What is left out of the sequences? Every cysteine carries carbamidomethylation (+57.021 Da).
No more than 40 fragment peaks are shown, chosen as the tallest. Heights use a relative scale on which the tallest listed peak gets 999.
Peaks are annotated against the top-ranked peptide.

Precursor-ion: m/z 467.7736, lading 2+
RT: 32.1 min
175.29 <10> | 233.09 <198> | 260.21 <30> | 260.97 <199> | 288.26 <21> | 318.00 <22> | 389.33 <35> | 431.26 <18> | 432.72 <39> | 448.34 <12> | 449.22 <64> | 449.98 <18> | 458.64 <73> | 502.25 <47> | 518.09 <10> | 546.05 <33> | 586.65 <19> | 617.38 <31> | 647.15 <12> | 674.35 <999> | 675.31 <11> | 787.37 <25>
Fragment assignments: 288.26 (y2), 389.33 (y3), 502.25 (y4), 617.38 (y5), 674.35 (y6), 787.37 (y7), 260.97 (b2), 318.00 (b3), 546.05 (b5), 233.09 (a2), 458.64 (precursor-H2O++), 675.31 (y6 M+1)
Sequence: FIGDITIR
P(correct): 99%
Modified residues: none | Calculated mass: 933.5284 Da | Precursor mass error: +4.6 ppm | Matched intensity: 88% | Cleavages seen: 6 of 7 | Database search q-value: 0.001 | From protein: Lipid II isoglutaminyl synthase (glutamine-hydrolyzing) subunit GatD (gatD, A0A2T5IN61) | Location: 129-136 | Observed mass: 933.533 Da | Stretches of unproven order: I7-R8

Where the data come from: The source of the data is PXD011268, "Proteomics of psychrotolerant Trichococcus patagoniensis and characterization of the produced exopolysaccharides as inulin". Species of origin: Trichococcus patagoniensis. The protein sample was treated with trypsin for digestion. Acquired on LTQ Orbitrap with CID. The fragment scans are low resolution (about ±0.5 m/z).